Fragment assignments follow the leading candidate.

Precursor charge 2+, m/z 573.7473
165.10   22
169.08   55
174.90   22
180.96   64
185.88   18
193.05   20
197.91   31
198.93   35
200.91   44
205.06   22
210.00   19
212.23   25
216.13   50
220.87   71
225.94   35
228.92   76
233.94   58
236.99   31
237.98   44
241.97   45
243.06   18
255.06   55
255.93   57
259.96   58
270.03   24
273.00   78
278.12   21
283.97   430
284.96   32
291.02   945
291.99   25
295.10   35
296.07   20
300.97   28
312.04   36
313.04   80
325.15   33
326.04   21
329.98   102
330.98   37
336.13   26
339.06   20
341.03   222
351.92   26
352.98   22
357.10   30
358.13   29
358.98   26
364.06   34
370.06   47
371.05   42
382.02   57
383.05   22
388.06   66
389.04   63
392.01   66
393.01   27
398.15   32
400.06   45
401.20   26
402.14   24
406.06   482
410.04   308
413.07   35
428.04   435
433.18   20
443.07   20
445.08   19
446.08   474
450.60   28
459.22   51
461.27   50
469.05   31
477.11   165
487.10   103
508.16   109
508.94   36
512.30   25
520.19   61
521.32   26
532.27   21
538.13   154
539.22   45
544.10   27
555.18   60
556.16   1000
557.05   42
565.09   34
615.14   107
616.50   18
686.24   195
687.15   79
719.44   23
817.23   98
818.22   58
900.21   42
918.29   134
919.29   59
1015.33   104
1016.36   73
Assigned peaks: y3 = 413.07 | y4 = 544.10 | y5 = 615.14 | y6 = 686.24 | y7 = 817.23 | y8 = 918.29 | y9 = 1015.33 | y9(2+) = 508.16 | b2 = 228.92 | b3 = 329.98 | b3-H2O = 312.04 | b4-H2O = 443.07 | y6 isotope = 687.15 | y7 isotope = 818.22 | y8 isotope = 919.29 | y9 isotope = 1016.36
Possible identities:
1) MPTMAAMCYK - 85%
PTMs: none
Theoretical neutral mass: 1145.4742 Da
Share of listed intensity explained: 15%
Bonds covered: 7 of 9
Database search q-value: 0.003
Protein's organism: Escherichia coli
Observed mass: 1145.480 Da
Residues whose order the peaks leave open: C8-K10

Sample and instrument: The sample was sourced from Escherichia coli. Experimental condition: material: cells. The proteins underwent trypsin digestion. Which instrument and fragmentation? LTQ Orbitrap Elite and CID. Expect fragment mass errors of up to 0.5 m/z.